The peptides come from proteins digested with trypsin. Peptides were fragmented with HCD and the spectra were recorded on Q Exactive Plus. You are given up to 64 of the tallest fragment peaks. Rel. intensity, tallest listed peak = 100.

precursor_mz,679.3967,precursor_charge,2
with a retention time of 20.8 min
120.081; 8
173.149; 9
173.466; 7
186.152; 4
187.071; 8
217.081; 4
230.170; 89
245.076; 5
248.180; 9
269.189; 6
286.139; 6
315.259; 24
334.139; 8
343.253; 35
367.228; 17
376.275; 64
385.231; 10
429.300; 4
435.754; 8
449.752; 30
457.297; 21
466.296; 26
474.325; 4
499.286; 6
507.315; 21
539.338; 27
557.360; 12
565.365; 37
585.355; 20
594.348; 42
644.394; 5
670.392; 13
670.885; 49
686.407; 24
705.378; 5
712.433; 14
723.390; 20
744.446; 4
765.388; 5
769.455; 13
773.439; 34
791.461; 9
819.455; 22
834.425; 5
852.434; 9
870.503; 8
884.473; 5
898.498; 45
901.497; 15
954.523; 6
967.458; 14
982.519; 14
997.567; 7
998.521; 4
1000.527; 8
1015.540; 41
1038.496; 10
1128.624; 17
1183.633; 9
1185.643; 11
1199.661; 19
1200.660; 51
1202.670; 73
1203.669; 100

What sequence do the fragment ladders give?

Precursor m/z 679.3967 at 2+ works out to 1356.779 Da neutral mass.

y ladder (C-terminus first), start = water + proton (19.018):
y1 376.275: +357.257 = K(+229.16)
y2 539.338: +163.063 = Y
y3 686.407: +147.069 = F
y4 773.439: +87.032 = S
y5 901.497: +128.058 = Q
y6 1015.540: +114.043 = N
End of the y ladder to MH+: 342.25 = L/I with the terminal +229.16

b series | from N-terminus | start H+ (1.007):
b1 343.253: +342.246 = L/I with the terminal +229.16
b2 457.297: +114.044 = N
b3 585.355: +128.058 = Q
b5 819.455: +234.100 = a gap (could be A + Y, or F + S, or H + P, in either order)
b6 982.519: +163.064 = Y
Gap from the last b ion to MH+ - H2O: 357.26 = K(+229.16)

The peptide in the match is (+229.16)-LNQSFYK(+229.16), at 1356.781 Da by calculation. Note that the steps do not separate L from I.

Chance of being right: 99%
Identified fragments:
m/z 376.275: y1 +K(+229.16)
m/z 539.338: y2 +Y
m/z 686.407: y3 +F
m/z 773.439: y4 +S
m/z 901.497: y5 +Q
m/z 1015.540: y6 +N
m/z 343.253: b1 +(+229.16)-L
m/z 457.297: b2 +N
m/z 585.355: b3 +Q
m/z 819.455: b5 +SF
m/z 982.519: b6 +Y
m/z 884.473: y5-NH3
m/z 998.521: y6-NH3
m/z 315.259: a1
m/z 429.300: a2
m/z 557.360: a3
m/z 791.461: a5
m/z 954.523: a6
m/z 670.392: parent-H2O 2+
m/z 670.885: parent-NH3 2+
m/z 120.081: imm(F)
m/z 230.170: tag ion
Another precursor seems to contribute: (+229.16)-HVVFGEVADEESMK(+229.16)/3 at m/z 679.02, with b2 466.296, y2 507.315, b3 565.365, y3 594.348, b4 712.433, y4 723.390, b5 769.455, y5 852.434, b6 898.498, y6 967.458, b7 997.567, y7 1038.496, b9 1183.633